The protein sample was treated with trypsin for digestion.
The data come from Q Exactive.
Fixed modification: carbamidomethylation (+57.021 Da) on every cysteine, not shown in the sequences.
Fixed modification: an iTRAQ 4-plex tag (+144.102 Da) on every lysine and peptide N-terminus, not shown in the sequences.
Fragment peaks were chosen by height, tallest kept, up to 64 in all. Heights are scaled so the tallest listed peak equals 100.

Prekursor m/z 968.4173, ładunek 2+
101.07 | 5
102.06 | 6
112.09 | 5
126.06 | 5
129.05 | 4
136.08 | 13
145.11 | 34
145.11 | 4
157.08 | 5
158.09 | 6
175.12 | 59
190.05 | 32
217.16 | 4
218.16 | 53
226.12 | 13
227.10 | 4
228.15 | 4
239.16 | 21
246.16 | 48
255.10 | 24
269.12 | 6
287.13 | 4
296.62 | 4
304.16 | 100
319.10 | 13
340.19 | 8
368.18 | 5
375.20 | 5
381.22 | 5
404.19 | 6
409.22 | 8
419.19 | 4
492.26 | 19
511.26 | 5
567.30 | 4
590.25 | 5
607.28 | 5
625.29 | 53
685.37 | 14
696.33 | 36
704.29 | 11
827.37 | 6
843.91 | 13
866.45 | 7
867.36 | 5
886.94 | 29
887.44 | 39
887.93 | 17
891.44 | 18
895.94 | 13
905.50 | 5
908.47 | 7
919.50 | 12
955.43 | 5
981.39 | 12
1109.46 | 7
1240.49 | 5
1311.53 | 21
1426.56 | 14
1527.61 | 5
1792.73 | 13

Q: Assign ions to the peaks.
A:
- 175.12: y1 +R
- 304.16: y2 +E
- 419.19: y3 +D
- 590.25: y5 +GN
- 704.29: y6 +N
- 867.36: y7 +Y
- 981.39: y8 +N
- 1109.46: y9 +Q
- 1240.49: y10 +M
- 1311.53: y11 +A
- 1426.56: y12 +D
- 1527.61: y13 +T
- 246.16: b1 +T
- 409.22: b2 +Y
- 625.29: b4 +TD
- 696.33: b5 +A
- 827.37: b6 +M
- 955.43: b7 +Q
- 158.09: y1-17
- 287.13: y2-17
- 492.26: b3-18
- 607.28: b4-18
- 218.16: a1
- 381.22: a2
- 101.07: Imm-Q
- 102.06: Imm-E
- 112.09: Imm-R-17
- 136.08: Imm-Y
- 145.11: intact tag

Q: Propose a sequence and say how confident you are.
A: {"TYTDAMQNYNGNDER": "confident, 99%"}